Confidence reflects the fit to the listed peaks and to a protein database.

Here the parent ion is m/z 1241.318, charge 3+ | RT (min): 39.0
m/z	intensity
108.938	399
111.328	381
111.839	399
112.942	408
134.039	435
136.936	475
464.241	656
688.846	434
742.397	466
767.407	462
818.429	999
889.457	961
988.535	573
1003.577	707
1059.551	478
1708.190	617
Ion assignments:
mz,ion
464.241,y4
818.429,y8
889.457,y9
988.535,y10
1003.577,b9
1059.551,y11
Possible sequences:
1) KLASLFELTPAEYNSIIQSGSSVQVAVAPSAVSETK (prob. 60%)

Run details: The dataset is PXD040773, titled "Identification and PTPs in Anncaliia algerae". The analysed material came from Anncaliia algerae. For digestion, trypsin was used. Instrument used: Q Exactive HF. Fragmentation used: HCD.